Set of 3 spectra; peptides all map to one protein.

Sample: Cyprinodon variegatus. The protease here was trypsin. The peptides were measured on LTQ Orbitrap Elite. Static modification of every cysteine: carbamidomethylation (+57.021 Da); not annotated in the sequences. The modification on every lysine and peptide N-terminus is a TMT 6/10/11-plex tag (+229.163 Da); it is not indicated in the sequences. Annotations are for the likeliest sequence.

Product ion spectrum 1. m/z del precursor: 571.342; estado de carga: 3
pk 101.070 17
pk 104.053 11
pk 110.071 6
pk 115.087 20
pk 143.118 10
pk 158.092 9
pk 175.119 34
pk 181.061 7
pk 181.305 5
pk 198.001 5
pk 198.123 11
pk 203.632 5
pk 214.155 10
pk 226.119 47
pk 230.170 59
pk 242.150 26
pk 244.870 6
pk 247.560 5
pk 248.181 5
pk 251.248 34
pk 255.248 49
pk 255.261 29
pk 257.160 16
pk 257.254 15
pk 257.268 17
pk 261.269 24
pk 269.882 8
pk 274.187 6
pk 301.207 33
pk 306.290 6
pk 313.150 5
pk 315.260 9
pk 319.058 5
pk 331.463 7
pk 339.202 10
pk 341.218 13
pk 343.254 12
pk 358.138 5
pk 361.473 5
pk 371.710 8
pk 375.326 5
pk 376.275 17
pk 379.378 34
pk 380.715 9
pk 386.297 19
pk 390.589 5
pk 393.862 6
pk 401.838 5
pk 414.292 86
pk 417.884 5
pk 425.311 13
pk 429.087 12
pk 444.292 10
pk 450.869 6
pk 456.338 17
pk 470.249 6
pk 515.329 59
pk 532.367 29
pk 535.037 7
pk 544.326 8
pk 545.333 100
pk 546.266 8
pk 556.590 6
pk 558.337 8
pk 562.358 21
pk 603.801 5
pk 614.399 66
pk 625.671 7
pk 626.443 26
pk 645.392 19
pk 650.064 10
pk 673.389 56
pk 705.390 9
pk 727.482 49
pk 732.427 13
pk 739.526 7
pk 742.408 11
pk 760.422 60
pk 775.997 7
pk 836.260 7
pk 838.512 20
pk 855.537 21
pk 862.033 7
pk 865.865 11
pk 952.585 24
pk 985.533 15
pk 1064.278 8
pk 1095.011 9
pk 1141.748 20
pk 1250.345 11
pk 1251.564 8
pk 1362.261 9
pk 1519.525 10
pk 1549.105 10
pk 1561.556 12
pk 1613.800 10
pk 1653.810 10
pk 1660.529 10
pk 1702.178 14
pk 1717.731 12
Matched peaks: {"175.119": "y(1)", "274.187": "y(2)", "444.292": "y(4)", "515.329": "y(5)", "614.399": "y(6)", "727.482": "y(7)", "855.537": "y(8)", "952.585": "y(9)", "301.207": "b(1)", "414.292": "b(2)", "545.333": "b(3)", "673.389": "b(4)", "760.422": "b(5)", "985.533": "b(7)", "158.092": "y(1)-NH3", "257.160": "y(2)-NH3", "838.512": "y(8)-NH3", "742.408": "b(5)-H2O", "386.297": "a(2)", "645.392": "a(4)", "732.427": "a(5)", "198.123": "internal-PQ-CO", "214.155": "internal-QI-CO", "226.119": "internal-PQ", "242.150": "internal-QI", "313.150": "internal-QSP", "339.202": "internal-PQI", "341.218": "internal-QIV", "101.070": "Imm-Q", "104.053": "Imm-M", "230.170": "tag ion"}
Candidate sequences:
#1 ALMQSPQIVAAVVR - 0.99

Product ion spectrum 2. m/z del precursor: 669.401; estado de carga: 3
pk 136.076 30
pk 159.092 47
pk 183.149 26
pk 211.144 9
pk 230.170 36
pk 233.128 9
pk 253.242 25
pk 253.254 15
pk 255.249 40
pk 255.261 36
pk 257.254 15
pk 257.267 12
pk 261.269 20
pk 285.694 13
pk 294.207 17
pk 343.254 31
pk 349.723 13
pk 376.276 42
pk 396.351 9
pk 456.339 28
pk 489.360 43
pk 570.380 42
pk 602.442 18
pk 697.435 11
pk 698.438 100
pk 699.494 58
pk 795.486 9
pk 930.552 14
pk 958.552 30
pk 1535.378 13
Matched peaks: {"376.276": "y(1)", "489.360": "y(2)", "602.442": "y(3)", "699.494": "y(4)", "343.254": "b(1)", "456.339": "b(2)", "570.380": "b(3)", "698.438": "b(4)", "795.486": "b(5)", "958.552": "b(6)", "183.149": "internal-PI-CO", "211.144": "internal-PI", "136.076": "Imm-Y", "159.092": "Imm-W", "230.170": "tag ion"}
Candidate sequences:
#1 LLNQPYYWPIIK - 0.99

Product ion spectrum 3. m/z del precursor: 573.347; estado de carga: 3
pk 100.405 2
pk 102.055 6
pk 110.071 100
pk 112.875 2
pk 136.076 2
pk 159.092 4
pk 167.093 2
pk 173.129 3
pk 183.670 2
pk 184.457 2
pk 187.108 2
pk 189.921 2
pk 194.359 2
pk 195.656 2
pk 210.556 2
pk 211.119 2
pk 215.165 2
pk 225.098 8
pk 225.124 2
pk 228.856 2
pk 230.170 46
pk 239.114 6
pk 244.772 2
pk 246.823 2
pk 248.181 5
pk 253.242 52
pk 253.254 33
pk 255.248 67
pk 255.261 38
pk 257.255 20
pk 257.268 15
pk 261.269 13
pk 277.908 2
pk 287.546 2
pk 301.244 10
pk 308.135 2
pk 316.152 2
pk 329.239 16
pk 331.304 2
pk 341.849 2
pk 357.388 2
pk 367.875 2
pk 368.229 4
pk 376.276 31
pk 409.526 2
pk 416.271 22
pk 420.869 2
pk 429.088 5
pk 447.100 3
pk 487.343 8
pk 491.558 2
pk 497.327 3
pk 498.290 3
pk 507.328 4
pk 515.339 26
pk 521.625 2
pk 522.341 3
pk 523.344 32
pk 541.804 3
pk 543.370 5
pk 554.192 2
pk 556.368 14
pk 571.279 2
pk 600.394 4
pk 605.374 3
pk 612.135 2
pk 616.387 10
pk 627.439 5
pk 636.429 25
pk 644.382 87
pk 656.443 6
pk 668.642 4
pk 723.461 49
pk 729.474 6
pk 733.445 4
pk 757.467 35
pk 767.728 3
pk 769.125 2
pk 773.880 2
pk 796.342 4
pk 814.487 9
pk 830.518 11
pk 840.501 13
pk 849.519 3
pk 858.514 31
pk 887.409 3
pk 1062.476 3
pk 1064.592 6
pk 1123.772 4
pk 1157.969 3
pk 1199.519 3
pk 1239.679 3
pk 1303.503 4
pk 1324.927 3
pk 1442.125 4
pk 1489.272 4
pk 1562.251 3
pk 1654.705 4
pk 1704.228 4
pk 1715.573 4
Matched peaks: {"376.276": "y(1)", "523.344": "y(2)", "636.429": "y(3)", "723.461": "y(4)", "329.239": "b(1)", "416.271": "b(2)", "515.339": "b(3)", "644.382": "b(4)", "757.467": "b(5)", "858.514": "b(6)", "498.290": "b(7)++", "541.804": "b(8)++", "497.327": "b(3)-H2O", "840.501": "b(6)-H2O", "1064.592": "b(8)-H2O", "301.244": "a(1)", "487.343": "a(3)", "616.387": "a(4)", "729.474": "a(5)", "830.518": "a(6)", "187.108": "internal-SV", "211.119": "internal-TH-CO", "225.098": "internal-HS", "239.114": "internal-TH", "316.152": "internal-SVE", "102.055": "Imm-E", "110.071": "Imm-H", "230.170": "tag ion"}
Candidate sequences:
#1 VSVELTHSLFK - 0.99

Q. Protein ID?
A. Junction plakoglobin a (A0A3Q2EG32).

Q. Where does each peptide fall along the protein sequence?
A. ALMQSPQIVAAVVR (167-180), LLNQPYYWPIIK (477-488), VSVELTHSLFK (652-662).

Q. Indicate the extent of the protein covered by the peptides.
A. 5%, that is 37 of 724 residues.